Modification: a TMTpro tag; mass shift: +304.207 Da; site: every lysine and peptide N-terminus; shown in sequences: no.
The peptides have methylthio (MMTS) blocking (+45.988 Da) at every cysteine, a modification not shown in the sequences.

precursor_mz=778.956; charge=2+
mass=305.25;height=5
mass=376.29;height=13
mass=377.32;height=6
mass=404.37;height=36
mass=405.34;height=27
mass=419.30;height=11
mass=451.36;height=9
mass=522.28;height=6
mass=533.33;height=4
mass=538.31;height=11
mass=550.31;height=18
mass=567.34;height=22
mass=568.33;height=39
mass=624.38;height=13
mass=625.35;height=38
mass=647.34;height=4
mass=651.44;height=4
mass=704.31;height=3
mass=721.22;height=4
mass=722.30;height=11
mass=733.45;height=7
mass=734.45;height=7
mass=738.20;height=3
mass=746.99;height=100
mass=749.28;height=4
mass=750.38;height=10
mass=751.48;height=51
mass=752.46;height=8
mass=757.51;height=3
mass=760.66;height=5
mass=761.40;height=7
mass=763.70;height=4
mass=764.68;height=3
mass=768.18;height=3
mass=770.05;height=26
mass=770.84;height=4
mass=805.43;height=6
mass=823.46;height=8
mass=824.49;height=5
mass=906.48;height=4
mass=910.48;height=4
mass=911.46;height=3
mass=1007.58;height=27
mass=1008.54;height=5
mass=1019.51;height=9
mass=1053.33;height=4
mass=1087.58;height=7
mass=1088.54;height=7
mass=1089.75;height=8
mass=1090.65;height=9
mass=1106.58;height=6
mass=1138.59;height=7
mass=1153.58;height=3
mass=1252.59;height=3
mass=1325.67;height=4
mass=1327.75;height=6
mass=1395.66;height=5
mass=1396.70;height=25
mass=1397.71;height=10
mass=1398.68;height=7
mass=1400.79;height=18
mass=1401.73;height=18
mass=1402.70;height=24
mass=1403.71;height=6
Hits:
1) NMPSATISK, 0.99
Modified residues: only the fixed ones
Molecular formula: C55[13C]14H119N13[15N]4O20S
Monoisotopic mass: 1555.8889 Da
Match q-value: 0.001
Ions assigned: b1 (419.30), y1 (451.36), a2 (522.28), b2-NH3 (533.33), y2 (538.31), b2 (550.31), b3 (647.34), y3 (651.44), p-H2O(2+) (770.05), b5 (805.43), y5 (823.46), y5 13C (824.49), b6 (906.48), y6 (910.48), y7 (1007.58), y7 13C (1008.54), b7 (1019.51), b8-H2O (1088.54), b8 (1106.58), y8 (1138.59)

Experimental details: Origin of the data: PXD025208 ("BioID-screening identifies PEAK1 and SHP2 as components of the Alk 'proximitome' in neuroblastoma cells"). Derived from Homo sapiens. The protease here was trypsin. Acquired on Orbitrap Fusion Lumos with CID. Fragment m/z values are accurate only to about 0.5.